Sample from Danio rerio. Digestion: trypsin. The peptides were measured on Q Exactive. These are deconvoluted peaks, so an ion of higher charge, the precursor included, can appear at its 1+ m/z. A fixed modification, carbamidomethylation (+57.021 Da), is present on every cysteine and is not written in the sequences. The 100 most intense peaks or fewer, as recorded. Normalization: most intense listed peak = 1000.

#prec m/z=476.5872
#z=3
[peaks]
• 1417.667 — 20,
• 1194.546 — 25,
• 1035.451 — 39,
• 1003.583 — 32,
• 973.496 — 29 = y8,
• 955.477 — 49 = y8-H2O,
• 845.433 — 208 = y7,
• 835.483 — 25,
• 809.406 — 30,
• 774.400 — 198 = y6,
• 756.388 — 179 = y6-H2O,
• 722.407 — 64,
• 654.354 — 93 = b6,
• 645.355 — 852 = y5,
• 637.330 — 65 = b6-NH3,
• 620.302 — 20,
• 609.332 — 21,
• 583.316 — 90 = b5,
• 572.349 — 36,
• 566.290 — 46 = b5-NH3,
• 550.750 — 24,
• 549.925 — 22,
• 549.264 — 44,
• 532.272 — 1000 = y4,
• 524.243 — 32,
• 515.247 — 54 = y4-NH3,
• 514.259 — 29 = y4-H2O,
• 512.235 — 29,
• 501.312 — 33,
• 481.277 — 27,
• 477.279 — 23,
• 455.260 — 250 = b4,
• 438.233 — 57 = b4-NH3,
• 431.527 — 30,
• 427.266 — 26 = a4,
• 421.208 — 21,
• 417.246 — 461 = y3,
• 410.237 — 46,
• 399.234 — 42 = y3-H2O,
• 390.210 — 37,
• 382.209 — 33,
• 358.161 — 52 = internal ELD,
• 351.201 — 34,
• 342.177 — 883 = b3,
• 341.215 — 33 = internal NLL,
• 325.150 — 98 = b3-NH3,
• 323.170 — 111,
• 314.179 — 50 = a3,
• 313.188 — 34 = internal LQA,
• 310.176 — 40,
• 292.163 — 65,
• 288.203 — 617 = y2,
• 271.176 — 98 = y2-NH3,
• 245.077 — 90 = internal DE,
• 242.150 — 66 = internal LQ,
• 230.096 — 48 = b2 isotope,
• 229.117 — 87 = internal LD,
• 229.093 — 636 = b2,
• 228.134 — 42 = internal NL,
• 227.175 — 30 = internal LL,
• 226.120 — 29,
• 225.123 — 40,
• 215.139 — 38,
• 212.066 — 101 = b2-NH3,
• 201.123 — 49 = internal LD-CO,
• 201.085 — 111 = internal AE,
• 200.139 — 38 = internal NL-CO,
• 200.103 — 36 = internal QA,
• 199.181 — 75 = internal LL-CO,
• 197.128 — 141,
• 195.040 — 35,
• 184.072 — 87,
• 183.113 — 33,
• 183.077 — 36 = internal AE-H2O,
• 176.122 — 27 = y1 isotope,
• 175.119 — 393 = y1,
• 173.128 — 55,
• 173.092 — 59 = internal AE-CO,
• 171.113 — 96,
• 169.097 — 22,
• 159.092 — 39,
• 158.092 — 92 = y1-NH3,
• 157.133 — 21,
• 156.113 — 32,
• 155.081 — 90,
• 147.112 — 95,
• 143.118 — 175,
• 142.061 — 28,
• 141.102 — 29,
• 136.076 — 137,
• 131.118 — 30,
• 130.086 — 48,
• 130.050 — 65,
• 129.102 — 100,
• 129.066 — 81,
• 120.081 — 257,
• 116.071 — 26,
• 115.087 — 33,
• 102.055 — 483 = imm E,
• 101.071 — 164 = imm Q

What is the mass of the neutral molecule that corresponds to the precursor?
Result 1426.740 Da; calc: (m/z − 1.00728) × 3.

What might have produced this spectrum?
{"NNLLQAELDELR": "99%"}

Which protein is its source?
Myosin-7 (LOC100329748, A0AC58ISS6), residues 1682 to 1693 (other genes whose proteins hold it: 5).

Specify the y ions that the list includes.
y1, y2, y3, y4, y5, y6, y7 and y8.

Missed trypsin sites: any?
No.

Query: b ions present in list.
b2, b3, b4, b5 and b6.